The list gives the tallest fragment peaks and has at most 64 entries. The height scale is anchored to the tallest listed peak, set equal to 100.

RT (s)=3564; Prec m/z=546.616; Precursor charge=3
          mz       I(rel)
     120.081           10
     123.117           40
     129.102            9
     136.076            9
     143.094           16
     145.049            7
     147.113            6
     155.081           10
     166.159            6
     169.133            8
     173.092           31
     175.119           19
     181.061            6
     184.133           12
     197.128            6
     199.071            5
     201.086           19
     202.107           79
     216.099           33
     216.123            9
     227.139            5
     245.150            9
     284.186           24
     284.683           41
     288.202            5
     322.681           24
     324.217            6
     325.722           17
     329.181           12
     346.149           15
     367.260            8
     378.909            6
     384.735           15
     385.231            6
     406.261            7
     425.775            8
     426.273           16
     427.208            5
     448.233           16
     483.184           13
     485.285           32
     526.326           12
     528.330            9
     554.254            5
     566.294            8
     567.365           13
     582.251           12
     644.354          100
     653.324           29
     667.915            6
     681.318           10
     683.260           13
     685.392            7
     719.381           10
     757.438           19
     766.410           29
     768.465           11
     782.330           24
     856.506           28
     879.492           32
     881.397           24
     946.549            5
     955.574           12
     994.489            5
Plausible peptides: {"AEDTEHVVIPVC(+57.02)LR": "confident, 99%"}
Calculated mass: 1636.8243 Da; Source protein: Ubiquitin carboxyl-terminal hydrolase 15 (Usp15, Q8R5H1); Protein positions: 559-572; Species: Mus musculus; Residues whose order the peaks leave open: A1-E2, D3-H6, P10-V11
Peak assignments:
644.354  y5
173.092  a2
856.506  y7
322.681  y5++
782.330  b7
881.397  b8
175.119  y1
757.438  y6
201.086  b2
448.233  y3
683.260  b6
483.184  DTEH internal
955.574  y8
719.381  y12++
994.489  b9
288.202  y2

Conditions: Organism(s): Mus musculus. Experimental condition: strain: C57BL/6; material: jejunum enterocytes. The protease used was trypsin. The method of fragmentation was HCD.